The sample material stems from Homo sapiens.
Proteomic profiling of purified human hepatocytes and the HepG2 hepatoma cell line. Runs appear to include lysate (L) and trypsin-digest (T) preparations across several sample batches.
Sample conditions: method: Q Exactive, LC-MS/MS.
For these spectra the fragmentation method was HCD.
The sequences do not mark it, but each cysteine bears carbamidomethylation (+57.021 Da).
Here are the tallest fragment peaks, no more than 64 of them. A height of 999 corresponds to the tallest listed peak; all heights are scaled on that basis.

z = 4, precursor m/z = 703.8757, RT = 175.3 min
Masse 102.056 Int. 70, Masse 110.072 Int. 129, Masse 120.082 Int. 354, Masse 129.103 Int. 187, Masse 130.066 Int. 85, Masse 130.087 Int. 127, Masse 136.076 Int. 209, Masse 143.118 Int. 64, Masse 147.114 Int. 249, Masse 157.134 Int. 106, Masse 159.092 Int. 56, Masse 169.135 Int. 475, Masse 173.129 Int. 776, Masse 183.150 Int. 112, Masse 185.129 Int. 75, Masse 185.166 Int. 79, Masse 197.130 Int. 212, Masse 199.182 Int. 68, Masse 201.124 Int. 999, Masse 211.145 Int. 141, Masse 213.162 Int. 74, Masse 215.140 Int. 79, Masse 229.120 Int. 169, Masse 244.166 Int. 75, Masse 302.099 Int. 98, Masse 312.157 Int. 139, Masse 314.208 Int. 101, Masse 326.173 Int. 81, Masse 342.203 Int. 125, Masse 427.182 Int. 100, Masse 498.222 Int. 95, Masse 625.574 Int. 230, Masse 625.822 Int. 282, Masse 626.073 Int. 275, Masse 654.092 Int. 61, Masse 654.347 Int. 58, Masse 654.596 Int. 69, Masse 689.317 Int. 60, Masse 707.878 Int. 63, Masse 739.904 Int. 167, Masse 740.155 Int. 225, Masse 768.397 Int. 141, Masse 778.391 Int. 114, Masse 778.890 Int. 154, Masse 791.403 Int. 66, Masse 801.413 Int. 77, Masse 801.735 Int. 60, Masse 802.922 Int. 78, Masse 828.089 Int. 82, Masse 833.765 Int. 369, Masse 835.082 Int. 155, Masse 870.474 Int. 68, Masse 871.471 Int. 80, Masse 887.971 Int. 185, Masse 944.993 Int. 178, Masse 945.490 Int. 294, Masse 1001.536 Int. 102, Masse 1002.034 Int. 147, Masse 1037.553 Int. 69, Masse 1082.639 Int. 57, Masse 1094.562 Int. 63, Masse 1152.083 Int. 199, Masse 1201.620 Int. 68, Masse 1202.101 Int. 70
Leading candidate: SLLPVDDAINGLSEEQRQLRQTMAK - 0.90
Modified residues: none
Elemental formula: C118H202N36O41S
Monoisotopic mass: 2811.4549 Da
Mass error: +6.7 ppm
Intensity explained: 56%
From protein: Isovaleryl-CoA dehydrogenase, mitochondrial (IVD, P26440)
Residues: 34-58
Precursor neutral mass: 2811.474 Da
Residues the ladder does not order: S1-L2, D7-A8, G11-L12, S13-A24
Ion assignments: {"147.11": "y1", "802.92": "y13²⁺", "887.97": "y15²⁺", "944.99": "y16²⁺", "1001.54": "y17²⁺", "1094.56": "y19²⁺", "1152.08": "y20²⁺", "768.40": "y20³⁺", "1201.62": "y21²⁺", "801.41": "y21³⁺", "833.77": "y22³⁺", "625.57": "y22⁴⁺", "201.12": "b2", "314.21": "b3", "129.10": "y1-H2O", "130.09": "y1-NH3", "173.13": "a2", "302.10": "int DDA", "312.16": "int PVD", "427.18": "int PVDD", "498.22": "int PVDDA", "102.06": "immonium E", "625.82": "y22⁴⁺ iso1", "626.07": "y22⁴⁺ iso2", "945.49": "y16²⁺ iso1", "1002.03": "y17²⁺ iso1"}